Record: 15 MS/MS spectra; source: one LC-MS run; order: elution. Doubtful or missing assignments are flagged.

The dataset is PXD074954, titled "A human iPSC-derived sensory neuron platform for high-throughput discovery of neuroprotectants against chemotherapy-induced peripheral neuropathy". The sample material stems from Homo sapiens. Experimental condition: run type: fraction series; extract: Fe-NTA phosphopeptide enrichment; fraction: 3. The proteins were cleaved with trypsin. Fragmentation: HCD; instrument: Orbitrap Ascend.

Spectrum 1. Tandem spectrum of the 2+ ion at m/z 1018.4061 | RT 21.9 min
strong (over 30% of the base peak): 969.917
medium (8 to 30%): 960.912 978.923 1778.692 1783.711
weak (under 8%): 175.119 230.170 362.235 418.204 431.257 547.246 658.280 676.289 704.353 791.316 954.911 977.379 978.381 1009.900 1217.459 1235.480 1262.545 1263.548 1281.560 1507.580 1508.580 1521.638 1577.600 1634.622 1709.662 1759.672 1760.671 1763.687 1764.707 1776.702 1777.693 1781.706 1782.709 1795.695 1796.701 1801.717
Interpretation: (tmtpro)-GS(ph)GSEQEGEDEEGGER, probability 95%
Intensity explained: 17%
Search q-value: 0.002
Peak labels: y1 at 175.119, y4 at 418.204, y5 at 547.246, y6 at 676.289, y7 at 791.316, y9 at 977.379, y14 at 1507.580, b1 at 362.235, y6-18 at 658.280, y11-17 at 1217.459, b2-98 at 431.257, b5-98 at 704.353, b10-98 at 1262.545, prec-17(2+) at 1009.900, y9+i at 978.381

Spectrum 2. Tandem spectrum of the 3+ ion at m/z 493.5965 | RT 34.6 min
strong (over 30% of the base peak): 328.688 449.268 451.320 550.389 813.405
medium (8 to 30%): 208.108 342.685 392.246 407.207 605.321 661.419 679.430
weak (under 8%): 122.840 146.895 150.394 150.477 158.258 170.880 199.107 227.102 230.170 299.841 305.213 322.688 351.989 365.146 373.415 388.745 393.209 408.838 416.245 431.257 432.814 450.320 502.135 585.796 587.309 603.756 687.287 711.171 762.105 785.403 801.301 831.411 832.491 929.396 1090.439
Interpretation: (tmtpro)-SGSS(ph)PEVK(tmtpro), probability 85%; alternatively (tmtpro)-SGS(ph)SPEVK(tmtpro), probability 10%
The doubt is over which residue is modified.
Intensity explained: 49%
Peak labels (best match): y1 at 451.320, y2 at 550.389, y3 at 679.430, y4(2+) at 388.745, b1 at 392.246, b2 at 449.268, b6 at 929.396, y3-18 at 661.419, b2-18 at 431.257, b4-98 at 605.321, b6-98 at 831.411, internal PE-28 at 199.107, internal PE at 227.102, tag ion at 305.213

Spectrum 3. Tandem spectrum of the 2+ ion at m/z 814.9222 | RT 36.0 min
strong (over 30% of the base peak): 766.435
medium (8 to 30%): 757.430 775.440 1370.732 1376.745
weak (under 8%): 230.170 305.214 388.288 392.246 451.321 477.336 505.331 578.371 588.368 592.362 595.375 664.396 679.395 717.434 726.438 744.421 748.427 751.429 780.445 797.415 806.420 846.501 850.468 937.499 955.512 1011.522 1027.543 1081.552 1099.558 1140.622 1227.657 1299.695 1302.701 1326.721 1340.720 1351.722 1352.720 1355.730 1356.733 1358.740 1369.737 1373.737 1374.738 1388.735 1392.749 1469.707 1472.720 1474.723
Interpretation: (tmtpro)-SLSSTSS(ph)GSK(tmtpro), probability 50%; alternatively (tmtpro)-SLSSTS(ph)SGSK(tmtpro), probability 30%; alternatively (tmtpro)-SLSSTSSGS(ph)K(tmtpro), probability 10%
The doubt is over which residue is modified.
Peak labels (best match): y1 at 451.321, y3 at 595.375, b1 at 392.246, b2 at 505.331, b3 at 592.362, b4 at 679.395, b5 at 780.445, y4-98 at 664.396, y5-98 at 751.429, a2 at 477.336, tag ion at 305.214

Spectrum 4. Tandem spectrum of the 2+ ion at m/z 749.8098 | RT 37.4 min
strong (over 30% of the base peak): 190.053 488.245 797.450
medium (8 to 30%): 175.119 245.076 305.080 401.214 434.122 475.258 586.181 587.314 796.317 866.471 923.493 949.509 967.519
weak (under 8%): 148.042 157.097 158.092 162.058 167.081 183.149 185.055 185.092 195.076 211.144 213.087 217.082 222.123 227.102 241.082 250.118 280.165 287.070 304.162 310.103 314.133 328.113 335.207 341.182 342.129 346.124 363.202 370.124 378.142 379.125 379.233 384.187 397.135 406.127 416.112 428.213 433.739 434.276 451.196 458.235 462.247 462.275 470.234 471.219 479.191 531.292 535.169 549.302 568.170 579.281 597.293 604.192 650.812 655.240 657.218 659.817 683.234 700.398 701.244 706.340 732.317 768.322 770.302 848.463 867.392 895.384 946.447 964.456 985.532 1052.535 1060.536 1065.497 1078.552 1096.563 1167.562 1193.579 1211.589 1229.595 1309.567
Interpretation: (ac)-M(ox)DETS(ph)PLVSPER, probability 99%
Intensity explained: 70%
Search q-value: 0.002
Peak labels: y1 at 175.119, y2 at 304.162, y3 at 401.214, y4 at 488.245, y5 at 587.314, y6 at 700.398, y7 at 797.450, y8 at 964.456, y9 at 1065.497, y11 at 1309.567, b1 at 190.053, b2 at 305.080, b3 at 434.122, b4 at 535.169, y1-17 at 158.092, y3-17 at 384.187, y4-18 at 470.234, y4-17 at 471.219, y8-98 at 866.471, y8-98(2+) at 433.739, y9-98 at 967.519, y10-98 at 1096.563, y11-98 at 1211.589, b2-64 at 241.082, b2-18 at 287.070, b3-64 at 370.124, b3-18 at 416.112, b5-98 at 604.192, b6-98 at 701.244, a1 at 162.058, a3 at 406.127, internal SP-28 at 157.097, internal SP-18 at 167.081, internal PL-28 at 183.149, internal SP at 185.092, internal PL at 211.144, internal DE-28 at 217.082, internal PE at 227.102, internal DE at 245.076, internal SPE at 314.133, internal DET-18 at 328.113, internal DET at 346.124, internal S(ph)PL at 378.142, internal TS(ph)PL at 479.191

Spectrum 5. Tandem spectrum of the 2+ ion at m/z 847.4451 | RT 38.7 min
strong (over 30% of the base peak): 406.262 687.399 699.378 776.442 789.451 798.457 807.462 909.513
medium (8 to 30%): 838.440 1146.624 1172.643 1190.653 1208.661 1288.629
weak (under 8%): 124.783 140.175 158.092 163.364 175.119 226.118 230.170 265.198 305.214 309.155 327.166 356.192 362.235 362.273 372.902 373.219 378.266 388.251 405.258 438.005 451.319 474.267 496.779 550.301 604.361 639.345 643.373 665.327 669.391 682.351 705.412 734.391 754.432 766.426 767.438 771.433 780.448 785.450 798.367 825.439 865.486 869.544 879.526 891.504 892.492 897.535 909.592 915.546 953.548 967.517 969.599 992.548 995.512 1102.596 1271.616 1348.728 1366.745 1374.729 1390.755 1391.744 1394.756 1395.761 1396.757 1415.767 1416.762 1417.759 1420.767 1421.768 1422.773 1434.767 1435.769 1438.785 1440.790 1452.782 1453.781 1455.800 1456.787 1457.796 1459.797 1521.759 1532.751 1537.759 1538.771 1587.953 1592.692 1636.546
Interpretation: (tmtpro)-TPTT(ph)PLPQTPTR, probability 99%
Intensity explained: 50%
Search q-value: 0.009
Peak labels: y1 at 175.119, y3 at 373.219, y4 at 474.267, y6 at 699.378, y8 at 909.513, y11 at 1288.629, b1 at 406.262, b3 at 604.361, b6 at 995.512, y1-17 at 158.092, y3-17 at 356.192, y6-17 at 682.351, y8-18 at 891.504, y8-17 at 892.492, y9-98 at 992.548, y9-98(2+) at 496.779, y11-98 at 1190.653, b4-98 at 687.399, b6-98 at 897.535, a1 at 378.266, a6 at 967.517, prec-98(2+) at 798.457, prec-18(2+) at 838.440, internal PQ at 226.118, internal PQT-18 at 309.155, internal PQT at 327.166, tag ion at 305.214

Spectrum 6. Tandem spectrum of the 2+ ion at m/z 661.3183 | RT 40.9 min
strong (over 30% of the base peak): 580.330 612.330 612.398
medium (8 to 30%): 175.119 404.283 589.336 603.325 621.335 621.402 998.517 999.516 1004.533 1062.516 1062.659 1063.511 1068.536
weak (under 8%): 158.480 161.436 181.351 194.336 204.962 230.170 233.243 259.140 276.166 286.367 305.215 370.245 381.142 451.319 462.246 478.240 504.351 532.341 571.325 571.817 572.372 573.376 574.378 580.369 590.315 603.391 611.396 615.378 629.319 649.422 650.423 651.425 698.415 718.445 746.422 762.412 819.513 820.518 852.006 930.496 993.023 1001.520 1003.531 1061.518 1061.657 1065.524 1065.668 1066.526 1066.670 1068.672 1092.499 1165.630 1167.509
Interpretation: (tmtpro)-VQM(ox)T(ph)WTR, probability 95%
Intensity explained: 28%
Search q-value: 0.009
Peak labels: y1 at 175.119, y2 at 276.166, y3 at 462.246, b1 at 404.283, b2 at 532.341, y2-17 at 259.140, b3-64 at 615.378, b4-98 at 762.412, a2 at 504.351, prec-98(2+) at 612.330, prec-64(2+) at 629.319, tag ion at 305.215

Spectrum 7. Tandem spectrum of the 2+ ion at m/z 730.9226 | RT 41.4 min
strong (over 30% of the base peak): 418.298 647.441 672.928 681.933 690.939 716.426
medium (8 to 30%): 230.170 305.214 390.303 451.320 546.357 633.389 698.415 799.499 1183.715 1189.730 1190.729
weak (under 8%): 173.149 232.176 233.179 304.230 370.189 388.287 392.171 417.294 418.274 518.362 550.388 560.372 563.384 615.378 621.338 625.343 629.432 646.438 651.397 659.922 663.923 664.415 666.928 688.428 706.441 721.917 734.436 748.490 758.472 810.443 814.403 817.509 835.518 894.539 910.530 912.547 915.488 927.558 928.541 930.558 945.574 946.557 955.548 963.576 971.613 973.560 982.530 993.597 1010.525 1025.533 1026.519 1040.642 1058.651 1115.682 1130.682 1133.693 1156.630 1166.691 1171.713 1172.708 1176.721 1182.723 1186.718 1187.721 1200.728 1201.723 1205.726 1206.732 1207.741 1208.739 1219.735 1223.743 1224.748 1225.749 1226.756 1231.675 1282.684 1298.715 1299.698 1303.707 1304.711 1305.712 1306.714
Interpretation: (tmtpro)-IQST(ph)PVK(tmtpro), probability 95%
Intensity explained: 48%
Peak labels: y1 at 451.320, y2 at 550.388, y3 at 647.441, y5 at 915.488, b1 at 418.298, b2 at 546.357, b3 at 633.389, b4 at 814.403, b6 at 1010.525, y3-18 at 629.432, y4-18 at 810.443, y5-98 at 817.509, y6-98 at 945.574, y6-18 at 1025.533, y6-17 at 1026.519, b3-18 at 615.378, b4-98 at 716.426, b6-98 at 912.547, a1 at 390.303, a2 at 518.362, a6 at 982.530, prec-98(2+) at 681.933, prec-18(2+) at 721.917, tag ion at 305.214

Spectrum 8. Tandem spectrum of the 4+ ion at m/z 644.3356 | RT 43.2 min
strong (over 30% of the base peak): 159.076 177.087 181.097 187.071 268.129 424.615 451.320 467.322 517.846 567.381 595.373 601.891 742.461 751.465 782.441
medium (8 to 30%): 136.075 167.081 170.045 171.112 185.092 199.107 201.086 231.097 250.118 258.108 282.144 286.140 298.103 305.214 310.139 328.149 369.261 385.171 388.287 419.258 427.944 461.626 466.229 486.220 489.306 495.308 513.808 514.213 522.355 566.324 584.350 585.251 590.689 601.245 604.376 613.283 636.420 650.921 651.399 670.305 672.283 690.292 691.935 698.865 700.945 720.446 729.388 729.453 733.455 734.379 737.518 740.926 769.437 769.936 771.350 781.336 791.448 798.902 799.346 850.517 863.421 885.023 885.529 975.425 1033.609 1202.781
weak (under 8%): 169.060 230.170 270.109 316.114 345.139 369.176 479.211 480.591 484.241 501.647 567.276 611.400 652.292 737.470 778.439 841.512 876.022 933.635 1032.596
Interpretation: (tmtpro)-K(tmtpro)PVTVS(ph)PTTPTSPTEGEAS, probability 98%
Intensity explained: 42%
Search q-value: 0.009
Peak labels: y2 at 177.087, y7 at 690.292, y10 at 975.425, b1 at 737.518, b1(2+) at 369.261, b3 at 933.635, b3(2+) at 467.322, b4(2+) at 517.846, b5(2+) at 567.381, y2-18 at 159.076, y4-18 at 345.139, y7-18 at 672.283, b6-98 at 1202.781, b6-98(2+) at 601.891, b8-98(2+) at 700.945, b8-18(2+) at 740.926, b9-98(2+) at 751.465, b9-18(2+) at 791.448, b11-98(2+) at 850.517, internal GEA at 258.108, internal PTS-18 at 268.129, internal PTS at 286.140, internal EGE-18 at 298.103, internal PTE-18 at 310.139, internal EGE at 316.114, internal PTE at 328.149, internal PTEG at 385.171, internal PTSPT at 484.241, internal PTEGE at 514.213, internal PTEGEA at 585.251, internal PTSPTE at 613.283, tag ion at 305.214

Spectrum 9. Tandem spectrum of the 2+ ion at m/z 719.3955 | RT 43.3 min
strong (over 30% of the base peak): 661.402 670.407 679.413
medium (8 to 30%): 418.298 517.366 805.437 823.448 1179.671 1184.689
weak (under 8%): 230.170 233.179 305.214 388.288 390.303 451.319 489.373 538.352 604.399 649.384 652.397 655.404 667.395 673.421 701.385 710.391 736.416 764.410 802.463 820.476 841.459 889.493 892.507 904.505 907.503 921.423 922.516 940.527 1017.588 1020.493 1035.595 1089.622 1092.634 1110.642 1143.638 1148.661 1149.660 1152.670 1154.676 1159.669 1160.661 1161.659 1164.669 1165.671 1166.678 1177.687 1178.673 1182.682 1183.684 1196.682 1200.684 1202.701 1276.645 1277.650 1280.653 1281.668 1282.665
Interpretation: (tmtpro)-LVSS(ph)ESK(tmtpro), probability 98%
Intensity explained: 47%
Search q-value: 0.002
Peak labels: y1 at 451.319, y2 at 538.352, y3 at 667.395, y5 at 921.423, y6 at 1020.493, b1 at 418.298, b2 at 517.366, b3 at 604.399, y3-18 at 649.384, y4-98 at 736.416, y5-98 at 823.448, y6-98 at 922.516, b4-98 at 673.421, b5-98 at 802.463, b6-98 at 889.493, a1 at 390.303, a2 at 489.373, prec-98(2+) at 670.407, prec-18(2+) at 710.391, tag ion at 305.214

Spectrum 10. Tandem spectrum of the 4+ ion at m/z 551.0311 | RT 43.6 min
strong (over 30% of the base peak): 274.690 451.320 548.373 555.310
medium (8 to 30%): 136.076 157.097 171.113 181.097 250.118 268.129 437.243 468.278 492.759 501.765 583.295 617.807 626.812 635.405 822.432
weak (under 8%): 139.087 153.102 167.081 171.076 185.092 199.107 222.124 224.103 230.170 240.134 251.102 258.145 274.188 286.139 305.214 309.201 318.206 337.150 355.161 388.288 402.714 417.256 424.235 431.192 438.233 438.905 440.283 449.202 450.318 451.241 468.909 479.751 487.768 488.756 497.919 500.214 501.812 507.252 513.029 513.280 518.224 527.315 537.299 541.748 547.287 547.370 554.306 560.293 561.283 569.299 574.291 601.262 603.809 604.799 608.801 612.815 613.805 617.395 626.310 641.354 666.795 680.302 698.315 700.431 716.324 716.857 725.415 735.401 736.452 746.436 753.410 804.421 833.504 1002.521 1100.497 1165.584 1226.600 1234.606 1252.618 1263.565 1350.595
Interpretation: (tmtpro)-YSPTS(ph)PTYSPTSPK(tmtpro), probability 98%
Intensity explained: 63%
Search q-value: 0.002
Peak labels: y1 at 451.320, y2 at 548.373, y2(2+) at 274.690, y3 at 635.405, y3(2+) at 318.206, y4 at 736.452, y5 at 833.504, y5(2+) at 417.256, y9(2+) at 641.354, b1 at 468.278, b2 at 555.310, b4 at 753.410, y3-18 at 617.395, y3-18(2+) at 309.201, b2-18 at 537.299, b4-18 at 735.401, b5-98 at 822.432, b7-18 at 1100.497, b8-18 at 1263.565, b9-18 at 1350.595, a1 at 440.283, a2 at 527.315, a4 at 725.415, internal SP-28 at 157.097, internal SP-18 at 167.081, internal PT-28 at 171.113, internal PT-18 at 181.097, internal SP at 185.092, internal PT at 199.107, internal YS at 251.102, internal SPT-18 at 268.129, internal SPT at 286.139, internal PTYS at 449.202, immonium Y at 136.076, tag ion at 305.214

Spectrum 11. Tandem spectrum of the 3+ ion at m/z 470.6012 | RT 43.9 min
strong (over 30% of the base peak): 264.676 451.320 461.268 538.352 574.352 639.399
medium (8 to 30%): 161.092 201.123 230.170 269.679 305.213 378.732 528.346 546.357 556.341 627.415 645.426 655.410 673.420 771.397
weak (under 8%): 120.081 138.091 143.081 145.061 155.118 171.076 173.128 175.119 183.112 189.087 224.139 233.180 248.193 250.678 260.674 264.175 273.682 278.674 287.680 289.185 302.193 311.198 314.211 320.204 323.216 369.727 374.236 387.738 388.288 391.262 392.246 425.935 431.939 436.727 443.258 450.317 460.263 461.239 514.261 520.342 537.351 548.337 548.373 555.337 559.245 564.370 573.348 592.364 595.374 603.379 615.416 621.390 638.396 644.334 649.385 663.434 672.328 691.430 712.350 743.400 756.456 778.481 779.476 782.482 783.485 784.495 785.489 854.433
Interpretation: (tmtpro)-SS(ph)LVTSK(tmtpro), probability 98%
Intensity explained: 63%
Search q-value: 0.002
Peak labels: y1 at 451.320, y2 at 538.352, y2(2+) at 269.679, y3 at 639.399, y3(2+) at 320.204, b1 at 392.246, b2 at 559.245, b3 at 672.328, b4 at 771.397, y2-18 at 520.342, y2-18(2+) at 260.674, y3-18 at 621.390, y3-18(2+) at 311.198, b2-98 at 461.268, b3-98 at 574.352, b4-98 at 673.420, b5-18 at 854.433, a3 at 644.334, a4 at 743.400, internal TS-28 at 161.092, internal TS-18 at 171.076, internal VT-28 at 173.128, internal VT-18 at 183.112, internal TS at 189.087, internal VT at 201.123, tag ion at 305.213

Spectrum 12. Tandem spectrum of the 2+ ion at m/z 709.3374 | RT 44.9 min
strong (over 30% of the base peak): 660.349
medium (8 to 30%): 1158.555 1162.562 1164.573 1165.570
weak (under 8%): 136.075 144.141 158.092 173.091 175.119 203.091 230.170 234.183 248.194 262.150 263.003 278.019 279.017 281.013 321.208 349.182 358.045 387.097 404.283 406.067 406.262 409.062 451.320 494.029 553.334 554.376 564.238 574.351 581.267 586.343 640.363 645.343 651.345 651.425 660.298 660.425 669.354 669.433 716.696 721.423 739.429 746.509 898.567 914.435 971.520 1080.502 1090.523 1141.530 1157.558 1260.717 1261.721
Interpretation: (tmtpro)-TFSVYS(ph)SSR, probability 98%
Intensity explained: 47%
Peak labels: y1 at 175.119, y2 at 262.150, y3 at 349.182, b1 at 406.262, b2 at 553.334, b3 at 640.363, b4 at 739.429, y1-17 at 158.092, y5-98 at 581.267, y8-98 at 914.435, b4-18 at 721.423, b6-98 at 971.520, prec-98(2+) at 660.349, immonium Y at 136.075

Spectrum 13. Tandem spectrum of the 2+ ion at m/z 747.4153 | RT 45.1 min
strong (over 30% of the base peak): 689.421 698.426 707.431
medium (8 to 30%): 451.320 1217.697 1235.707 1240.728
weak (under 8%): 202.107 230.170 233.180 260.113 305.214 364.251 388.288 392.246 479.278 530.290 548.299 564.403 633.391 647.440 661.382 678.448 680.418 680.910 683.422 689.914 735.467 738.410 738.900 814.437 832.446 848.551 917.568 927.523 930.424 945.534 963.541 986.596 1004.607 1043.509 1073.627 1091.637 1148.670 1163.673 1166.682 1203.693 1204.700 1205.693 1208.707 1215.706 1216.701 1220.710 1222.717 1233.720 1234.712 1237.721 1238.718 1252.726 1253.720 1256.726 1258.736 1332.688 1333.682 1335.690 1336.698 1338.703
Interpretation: (tmtpro)-SSS(ph)LGNLK(tmtpro), probability 98%
Intensity explained: 46%
Peak labels: y1 at 451.320, y2 at 564.403, y3 at 678.448, y4 at 735.467, y5 at 848.551, b1 at 392.246, b2 at 479.278, b6 at 930.424, b7 at 1043.509, y6-98 at 917.568, y7-98 at 1004.607, b3-98 at 548.299, b4-98 at 661.382, b6-98 at 832.446, b7-98 at 945.534, a1 at 364.251, prec-98(2+) at 698.426, prec-18(2+) at 738.410, prec-17(2+) at 738.900, tag ion at 305.214

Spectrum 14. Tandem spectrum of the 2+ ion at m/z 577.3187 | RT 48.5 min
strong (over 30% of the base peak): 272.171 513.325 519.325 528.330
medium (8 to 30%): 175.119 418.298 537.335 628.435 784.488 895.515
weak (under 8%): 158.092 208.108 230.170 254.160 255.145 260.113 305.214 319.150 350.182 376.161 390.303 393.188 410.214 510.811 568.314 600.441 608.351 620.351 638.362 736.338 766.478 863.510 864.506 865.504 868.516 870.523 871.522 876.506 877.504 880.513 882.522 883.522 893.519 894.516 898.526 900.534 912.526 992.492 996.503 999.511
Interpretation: (tmtpro)-LPLSS(ph)PR, probability 75%; alternatively (tmtpro)-LPISS(ph)PR, probability 20%
These differ only by I and L, which have the same mass.
Peak labels (best match): y1 at 175.119, y2 at 272.171, y6 at 736.338, b1 at 418.298, b3 at 628.435, y1-17 at 158.092, y2-18 at 254.160, y2-17 at 255.145, y6-98 at 638.362, b5-98 at 784.488, a1 at 390.303, a3 at 600.441, prec-98(2+) at 528.330, prec-18(2+) at 568.314, tag ion at 305.214

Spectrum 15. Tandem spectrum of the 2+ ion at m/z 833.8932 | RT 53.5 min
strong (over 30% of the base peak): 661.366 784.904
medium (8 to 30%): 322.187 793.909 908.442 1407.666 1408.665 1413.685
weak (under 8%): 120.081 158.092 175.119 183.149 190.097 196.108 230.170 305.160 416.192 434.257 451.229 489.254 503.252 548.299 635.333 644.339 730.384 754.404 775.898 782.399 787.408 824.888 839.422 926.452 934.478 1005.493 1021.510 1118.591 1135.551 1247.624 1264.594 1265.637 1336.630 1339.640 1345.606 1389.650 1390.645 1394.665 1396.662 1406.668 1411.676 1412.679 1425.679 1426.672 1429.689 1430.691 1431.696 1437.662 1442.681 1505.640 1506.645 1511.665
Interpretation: (tmtpro)-ENSFGS(ph)PLEFR, probability 99%
Intensity explained: 62%
Peak labels: y1 at 175.119, y2 at 322.187, y3 at 451.229, y5 at 661.366, b1 at 434.257, b2 at 548.299, b3 at 635.333, b4 at 782.399, b5 at 839.422, b9 at 1345.606, y1-17 at 158.092, y2-17 at 305.160, y5-17 at 644.339, y6-98 at 730.384, y7-98 at 787.408, y8-98 at 934.478, y9-98 at 1021.510, y10-98 at 1135.551, b6-98 at 908.442, b7-98 at 1005.493, b9-98 at 1247.624, a4 at 754.404, prec-98(2+) at 784.904, prec-18(2+) at 824.888, immonium F at 120.081